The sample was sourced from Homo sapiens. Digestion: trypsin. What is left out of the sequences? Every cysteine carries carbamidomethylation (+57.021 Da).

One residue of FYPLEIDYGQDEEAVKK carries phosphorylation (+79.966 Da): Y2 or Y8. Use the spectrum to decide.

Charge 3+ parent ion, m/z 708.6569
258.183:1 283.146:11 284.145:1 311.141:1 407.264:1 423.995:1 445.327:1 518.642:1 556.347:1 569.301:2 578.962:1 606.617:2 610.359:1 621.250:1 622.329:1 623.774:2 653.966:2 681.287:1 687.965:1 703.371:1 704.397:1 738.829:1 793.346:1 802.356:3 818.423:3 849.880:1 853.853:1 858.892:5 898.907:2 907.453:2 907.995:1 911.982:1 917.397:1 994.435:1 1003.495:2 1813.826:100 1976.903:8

The signal assigned to y13(2+) at 802.356, y14(2+) at 858.892 and y15 at 1813.826 is compatible with Y8 and not with Y2. Site: Y8. Peptide: FYPLEIDY[Phospho]GQDEEAVKK.

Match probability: 99%
Peak annotations:
818.423  y7
1003.495  y9
623.774  y10(2+)
681.287  y11(2+)
802.356  y13(2+)
858.892  y14(2+)
1813.826  y15
1976.903  y16
311.141  b2
258.183  y2-NH3
556.347  y5-H2O
793.346  y13-H2O(2+)
849.880  y14-H2O(2+)
898.907  y15-NH3(2+)
283.146  a2